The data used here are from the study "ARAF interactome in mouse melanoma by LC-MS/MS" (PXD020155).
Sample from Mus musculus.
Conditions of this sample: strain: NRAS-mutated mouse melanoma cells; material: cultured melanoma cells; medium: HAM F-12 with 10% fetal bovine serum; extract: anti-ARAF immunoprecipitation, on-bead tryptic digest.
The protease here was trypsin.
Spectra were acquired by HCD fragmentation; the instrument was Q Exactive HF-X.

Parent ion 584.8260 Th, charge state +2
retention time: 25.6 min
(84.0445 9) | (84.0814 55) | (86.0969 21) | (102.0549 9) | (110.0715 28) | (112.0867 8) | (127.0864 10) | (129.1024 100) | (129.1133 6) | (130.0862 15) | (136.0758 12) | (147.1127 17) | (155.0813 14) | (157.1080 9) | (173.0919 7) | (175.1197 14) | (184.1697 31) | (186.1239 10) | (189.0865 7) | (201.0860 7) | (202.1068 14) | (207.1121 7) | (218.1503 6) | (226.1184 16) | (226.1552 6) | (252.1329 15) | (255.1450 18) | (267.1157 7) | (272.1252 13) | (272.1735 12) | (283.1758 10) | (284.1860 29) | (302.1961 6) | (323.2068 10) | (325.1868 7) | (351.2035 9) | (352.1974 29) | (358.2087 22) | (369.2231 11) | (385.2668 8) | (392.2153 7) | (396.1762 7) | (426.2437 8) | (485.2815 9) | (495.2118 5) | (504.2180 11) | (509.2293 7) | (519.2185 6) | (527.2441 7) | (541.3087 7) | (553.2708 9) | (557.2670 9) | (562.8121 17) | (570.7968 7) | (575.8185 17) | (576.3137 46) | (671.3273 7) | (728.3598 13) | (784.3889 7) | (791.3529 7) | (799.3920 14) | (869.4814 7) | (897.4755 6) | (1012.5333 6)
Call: RSSGPPTTIPR, 0.90
Precursor mass error: +1.2 ppm
Explained intensity: 20%
Bonds covered: 4 of 10
Protein: 2-oxoglutarate dehydrogenase-like, mitochondrial (Ogdhl, E9Q7L0)
Measured neutral mass: 1167.637 Da
Order not fixed by the main ion series: S2-T8
Annotation:
mz,ion
86.0969,imm L/I
112.0867,imm R-NH3
129.1133,a1
157.1080,y1-H2O
175.1197,y1
255.1450,y2-NH3
272.1735,y2
575.8185,parent-H2O^2
576.3137,parent-NH3^2
784.3889,b8
869.4814,a9
897.4755,b9
1012.5333,y10